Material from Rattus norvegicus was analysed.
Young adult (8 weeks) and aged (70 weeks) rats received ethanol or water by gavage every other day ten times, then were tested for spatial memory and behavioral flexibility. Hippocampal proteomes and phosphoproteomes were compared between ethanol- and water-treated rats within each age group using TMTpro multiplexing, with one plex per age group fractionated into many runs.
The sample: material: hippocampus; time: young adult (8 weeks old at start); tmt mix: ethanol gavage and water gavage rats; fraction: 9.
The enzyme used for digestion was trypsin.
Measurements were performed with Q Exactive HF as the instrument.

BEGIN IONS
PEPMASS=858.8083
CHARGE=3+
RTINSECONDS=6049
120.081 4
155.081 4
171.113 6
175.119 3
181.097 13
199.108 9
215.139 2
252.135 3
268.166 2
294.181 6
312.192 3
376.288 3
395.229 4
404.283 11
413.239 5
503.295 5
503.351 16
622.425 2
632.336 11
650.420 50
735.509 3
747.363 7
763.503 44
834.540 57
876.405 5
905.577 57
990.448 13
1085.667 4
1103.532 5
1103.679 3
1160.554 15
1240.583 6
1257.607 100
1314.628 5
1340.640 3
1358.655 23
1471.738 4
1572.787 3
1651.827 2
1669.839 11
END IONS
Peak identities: 120.08 = imm F, 155.08 = internal PG, 171.11 = internal GL, 175.12 = y1, 181.10 = internal PT-H2O, 199.11 = internal PT, 215.14 = internal TI, 268.17 = internal PGL, 294.18 = internal PTI-H2O, 312.19 = internal PTI, 376.29 = a1, 404.28 = b1, 413.24 = internal PTIT, 503.30 = y4, 503.35 = b2, 622.43 = a3, 632.34 = y5, 650.42 = b3, 735.51 = a4, 747.36 = y6, 763.50 = b4, 834.54 = b5, 876.41 = y7, 905.58 = b6, 990.45 = y8, 1085.67 = b8-H2O, 1103.53 = y9, 1103.68 = b8, 1160.55 = y10, 1240.58 = y11-NH3, 1257.61 = y11, 1340.64 = y12-H2O, 1358.66 = y12, 1471.74 = y13, 1572.79 = y14, 1651.83 = y15-H2O, 1669.84 = y15
Candidate sequences:
1. [+304.2071]-VVFIAAPTITPGLNEDESLQR (firm, 99%)
Mods: a TMTpro tag on the N-terminus
Calculated mass: 2573.4026 Da
Mass error: +0.2 ppm
Bond coverage: 18 of 20
Peptide ends: one end was not made by the enzyme
Order not shown by the fragments: S18-Q20